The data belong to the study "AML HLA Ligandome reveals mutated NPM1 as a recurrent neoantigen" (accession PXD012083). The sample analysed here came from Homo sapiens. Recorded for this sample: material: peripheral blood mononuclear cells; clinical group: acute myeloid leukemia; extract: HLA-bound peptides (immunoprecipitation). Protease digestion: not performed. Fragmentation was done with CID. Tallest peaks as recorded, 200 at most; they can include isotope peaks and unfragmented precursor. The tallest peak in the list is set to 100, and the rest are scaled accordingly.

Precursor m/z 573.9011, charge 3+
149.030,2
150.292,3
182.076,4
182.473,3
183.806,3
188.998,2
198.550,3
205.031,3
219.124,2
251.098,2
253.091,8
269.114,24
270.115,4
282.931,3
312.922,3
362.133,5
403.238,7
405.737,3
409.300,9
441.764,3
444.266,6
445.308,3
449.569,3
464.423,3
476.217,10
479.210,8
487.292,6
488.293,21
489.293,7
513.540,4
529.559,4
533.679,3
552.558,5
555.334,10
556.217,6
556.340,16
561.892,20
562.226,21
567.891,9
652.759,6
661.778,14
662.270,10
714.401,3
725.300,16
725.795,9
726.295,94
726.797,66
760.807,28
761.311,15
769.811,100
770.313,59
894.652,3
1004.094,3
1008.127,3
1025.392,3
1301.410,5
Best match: DHPSGGSYRDSYESY 0.90
Monoisotopic mass: 1718.6809 Da | Bond coverage: 5 of 14 | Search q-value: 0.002 | Measured neutral mass: 1718.681 Da
What each peak is:
y2 +SY	269.114
b2 +DH	253.091
b9^2+	479.210
b12^2+ +DSY	661.778
b13^2+ +E	726.295
b14^2+ +S	769.811
y2-18	251.098
y13-18^2+	725.300
b12-18^2+	652.759
b14-18^2+	760.807
p-18^3+	567.891
y2 M+1	270.115
y13-18^2+ M+1	725.795
b13^2+ M+1	726.797
b14-18^2+ M+1	761.311
b14^2+ M+1	770.313